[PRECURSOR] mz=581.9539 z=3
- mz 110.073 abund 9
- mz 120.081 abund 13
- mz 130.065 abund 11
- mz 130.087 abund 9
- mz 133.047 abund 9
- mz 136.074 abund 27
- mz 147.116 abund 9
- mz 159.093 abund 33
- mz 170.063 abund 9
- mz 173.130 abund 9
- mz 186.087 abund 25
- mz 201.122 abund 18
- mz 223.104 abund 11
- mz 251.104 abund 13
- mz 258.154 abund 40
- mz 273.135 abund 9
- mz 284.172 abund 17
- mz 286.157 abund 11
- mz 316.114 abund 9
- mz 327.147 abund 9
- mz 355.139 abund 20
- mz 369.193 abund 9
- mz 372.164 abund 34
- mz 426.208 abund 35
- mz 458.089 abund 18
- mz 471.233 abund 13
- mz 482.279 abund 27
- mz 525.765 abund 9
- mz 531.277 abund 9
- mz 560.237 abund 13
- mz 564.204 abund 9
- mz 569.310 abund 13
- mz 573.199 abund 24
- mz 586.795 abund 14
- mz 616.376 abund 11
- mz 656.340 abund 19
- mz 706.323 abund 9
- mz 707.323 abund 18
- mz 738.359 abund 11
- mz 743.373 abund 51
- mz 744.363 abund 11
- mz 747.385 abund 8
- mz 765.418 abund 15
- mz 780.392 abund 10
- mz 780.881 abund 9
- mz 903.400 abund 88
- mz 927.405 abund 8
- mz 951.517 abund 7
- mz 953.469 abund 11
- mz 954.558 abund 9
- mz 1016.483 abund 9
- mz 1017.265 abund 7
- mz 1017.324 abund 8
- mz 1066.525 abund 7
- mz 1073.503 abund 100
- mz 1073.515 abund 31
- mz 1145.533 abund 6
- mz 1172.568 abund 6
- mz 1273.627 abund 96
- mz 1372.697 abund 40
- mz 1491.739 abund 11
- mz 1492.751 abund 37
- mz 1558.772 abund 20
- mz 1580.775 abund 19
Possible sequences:
- ANWVTVGIC(+57.02)SSSPTHK - 99%
Mods: carbamidomethylation on C9
Molecular formula: C75H118N22O24S
Monoisotopic mass: 1742.8410 Da
Mass error: -0.6 ppm
Cleavages seen: 12 of 15
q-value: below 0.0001
Stretches of unproven order: A1-N2, P13-T14, H15-K16
Fragment ions:
* 110.073 = imm(H)
* 130.087 = y1-NH3
* 159.093 = imm(W)
* 173.130 = internal VT-CO
* 186.087 = b2
* 201.122 = internal VT
* 284.172 = y2
* 286.157 = internal WV
* 355.139 = b3-NH3
* 372.164 = b3
* 471.233 = b4
* 482.279 = y4
* 569.310 = y5
* 586.795 = y11^2+
* 656.340 = y6
* 743.373 = y7
* 903.400 = y8
* 1016.483 = y9
* 1073.503 = y10
* 1172.568 = y11
* 1273.627 = y12
* 1372.697 = y13
* 1558.772 = y14

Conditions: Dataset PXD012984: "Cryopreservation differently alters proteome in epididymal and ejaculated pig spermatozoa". The biological material was derived from Sus scrofa domesticus. Sample details: material: spermatozoa. Enzyme: trypsin. Instrument used: TripleTOF 5600.